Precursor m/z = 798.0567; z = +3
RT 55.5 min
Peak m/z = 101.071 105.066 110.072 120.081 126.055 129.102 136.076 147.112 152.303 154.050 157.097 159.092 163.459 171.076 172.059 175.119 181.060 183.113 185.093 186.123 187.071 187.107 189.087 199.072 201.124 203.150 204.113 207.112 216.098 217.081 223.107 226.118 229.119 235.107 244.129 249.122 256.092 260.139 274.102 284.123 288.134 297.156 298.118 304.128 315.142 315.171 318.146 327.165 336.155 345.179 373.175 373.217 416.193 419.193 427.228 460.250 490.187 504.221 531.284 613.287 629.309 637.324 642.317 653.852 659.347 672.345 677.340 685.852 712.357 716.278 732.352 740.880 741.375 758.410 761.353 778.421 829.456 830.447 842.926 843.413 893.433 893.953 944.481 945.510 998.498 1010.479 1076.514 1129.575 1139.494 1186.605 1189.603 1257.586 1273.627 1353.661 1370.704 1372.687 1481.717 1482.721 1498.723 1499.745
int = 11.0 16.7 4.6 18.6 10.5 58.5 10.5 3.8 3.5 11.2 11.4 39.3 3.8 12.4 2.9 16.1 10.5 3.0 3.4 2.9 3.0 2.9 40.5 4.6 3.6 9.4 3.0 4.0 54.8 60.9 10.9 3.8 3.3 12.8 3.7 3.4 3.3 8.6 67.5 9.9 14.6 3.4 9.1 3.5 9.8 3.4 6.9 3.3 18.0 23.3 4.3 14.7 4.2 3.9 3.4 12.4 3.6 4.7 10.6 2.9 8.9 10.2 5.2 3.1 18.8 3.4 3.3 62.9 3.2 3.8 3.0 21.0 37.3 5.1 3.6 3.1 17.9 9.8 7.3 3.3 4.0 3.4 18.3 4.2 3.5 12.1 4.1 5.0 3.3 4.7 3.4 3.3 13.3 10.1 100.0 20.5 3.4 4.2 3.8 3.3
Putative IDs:
#1 SEGVSFTWQPSGGKDAVQASPTR (near certain)
Elemental formula: C103H158N30O36; Precursor error: +1.2 ppm; Explained intensity: 73%; Measured neutral mass: 2391.148 Da; Residues the ladder does not order: S1-E2, S5-F6, W8-Q9, G13-K14, P21-T22
Peak identities: 101.071 = Q immonium, 120.081 = F immonium, 129.102 = int(GV-CO), 157.097 = int(GV), 159.092 = W immonium, 175.119 = y1, 185.093 = int(PS), 186.123 = int(GK), 187.071 = int(EG), 187.107 = int(VS), 189.087 = a2, 199.072 = b2-H2O, 207.112 = int(SF-CO), 217.081 = b2, 226.118 = int(QP), 235.107 = int(SF), 244.129 = int(KD), 249.122 = int(FT), 256.092 = b3-H2O, 260.139 = int(TW-CO), 274.102 = b3, 288.134 = int(TW), 315.142 = int(WQ), 318.146 = int(SFT-H2O), 336.155 = int(SFT), 345.179 = a4, 373.175 = b4, 373.217 = y3, 416.193 = int(TWQ), 427.228 = int(PSGGK), 460.250 = y4, 531.284 = y5, 637.324 = y13++, 642.317 = y6-NH3, 659.347 = y6, 677.340 = y14-NH3++, 685.852 = y14++, 740.880 = y15-H2O++, 741.375 = y7-NH3, 758.410 = y7, 829.456 = y8, 842.926 = y16++, 893.433 = y17++, 944.481 = y9, 1010.479 = b20++, 1129.575 = y11, 1186.605 = y12, 1273.627 = y13, 1353.661 = y14-NH3, 1370.704 = y14, 1481.717 = y15-NH3, 1482.721 = y15-NH3 isotope

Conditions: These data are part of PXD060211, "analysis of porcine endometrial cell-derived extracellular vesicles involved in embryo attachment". The sample under study is from Sus scrofa domesticus. Conditions of this sample: strain: primary endometrial cells; material: extracellular vesicles from cell culture medium; medium: DMEM without fetal bovine serum. The sample was digested using trypsin. The data come from Q Exactive.